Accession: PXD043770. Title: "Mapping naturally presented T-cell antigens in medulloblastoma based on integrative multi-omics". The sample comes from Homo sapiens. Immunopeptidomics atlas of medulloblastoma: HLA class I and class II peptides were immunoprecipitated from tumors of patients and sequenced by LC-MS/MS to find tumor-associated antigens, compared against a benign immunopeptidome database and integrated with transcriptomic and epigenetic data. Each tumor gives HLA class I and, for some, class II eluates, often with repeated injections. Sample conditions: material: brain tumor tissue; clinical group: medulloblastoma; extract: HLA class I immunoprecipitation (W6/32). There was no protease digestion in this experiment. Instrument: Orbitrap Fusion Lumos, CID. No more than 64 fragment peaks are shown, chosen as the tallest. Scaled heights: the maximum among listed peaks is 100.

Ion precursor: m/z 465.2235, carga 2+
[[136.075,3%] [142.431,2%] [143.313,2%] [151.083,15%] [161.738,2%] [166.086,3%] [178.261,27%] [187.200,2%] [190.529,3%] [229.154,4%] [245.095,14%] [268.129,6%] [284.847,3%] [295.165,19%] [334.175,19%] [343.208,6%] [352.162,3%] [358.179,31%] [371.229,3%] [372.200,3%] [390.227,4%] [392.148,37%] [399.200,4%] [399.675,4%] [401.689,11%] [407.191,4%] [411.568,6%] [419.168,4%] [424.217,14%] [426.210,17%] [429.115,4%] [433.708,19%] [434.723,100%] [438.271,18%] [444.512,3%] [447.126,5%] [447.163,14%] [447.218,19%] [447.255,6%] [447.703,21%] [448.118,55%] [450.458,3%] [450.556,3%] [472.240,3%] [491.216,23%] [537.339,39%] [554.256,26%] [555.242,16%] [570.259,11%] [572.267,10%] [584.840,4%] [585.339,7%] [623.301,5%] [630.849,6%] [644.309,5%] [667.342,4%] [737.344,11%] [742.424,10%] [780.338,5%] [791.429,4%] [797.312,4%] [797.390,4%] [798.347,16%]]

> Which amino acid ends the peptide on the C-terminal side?
Leucine or isoleucine, symbol L/I.

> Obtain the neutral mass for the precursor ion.
The m/z less the proton mass (1.00728), all multiplied by 2, is 928.432 Da.

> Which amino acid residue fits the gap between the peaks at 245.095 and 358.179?
They sit 113.084 apart, and that matches leucine or isoleucine (L/I) (residue mass 113.084).

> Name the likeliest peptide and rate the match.
M[Oxidation]PLPDGNGL
Certainty: 0.99

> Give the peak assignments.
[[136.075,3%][n/a] [142.431,2%][n/a] [143.313,2%][n/a] [151.083,15%][n/a] [161.738,2%][n/a] [166.086,3%][n/a] [178.261,27%][n/a] [187.200,2%][n/a] [190.529,3%][n/a] [229.154,4%][n/a] [245.095,14%][b2] [268.129,6%][n/a] [284.847,3%][n/a] [295.165,19%][n/a] [334.175,19%][n/a] [343.208,6%][n/a] [352.162,3%][n/a] [358.179,31%][b3] [371.229,3%][n/a] [372.200,3%][n/a] [390.227,4%][n/a] [392.148,37%][n/a] [399.200,4%][n/a] [399.675,4%][n/a] [401.689,11%][n/a] [407.191,4%][n/a] [411.568,6%][n/a] [419.168,4%][n/a] [424.217,14%][n/a] [426.210,17%][n/a] [429.115,4%][n/a] [433.708,19%][n/a] [434.723,100%][n/a] [438.271,18%][n/a] [444.512,3%][n/a] [447.126,5%][n/a] [447.163,14%][n/a] [447.218,19%][n/a] [447.255,6%][n/a] [447.703,21%][n/a] [448.118,55%][n/a] [450.458,3%][n/a] [450.556,3%][n/a] [472.240,3%][n/a] [491.216,23%][n/a] [537.339,39%][n/a] [554.256,26%][y6-H2O] [555.242,16%][y6-NH3] [570.259,11%][b5] [572.267,10%][y6] [584.840,4%][n/a] [585.339,7%][n/a] [623.301,5%][n/a] [630.849,6%][n/a] [644.309,5%][n/a] [667.342,4%][y7-H2O] [737.344,11%][n/a] [742.424,10%][n/a] [780.338,5%][b8-H2O] [791.429,4%][n/a] [797.312,4%][n/a] [797.390,4%][n/a] [798.347,16%][b8]]

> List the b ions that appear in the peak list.
b2, b3, b5 and b8.

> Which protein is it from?
Apelin (APLN, Q9ULZ1), residues 26 to 34.

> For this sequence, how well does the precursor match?
m/z (calc) = 465.2235; error = 0.0 ppm.

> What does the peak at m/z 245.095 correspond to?
The signal at m/z 245.095 corresponds to b2, namely the first 2 residues (MP), charge 1+.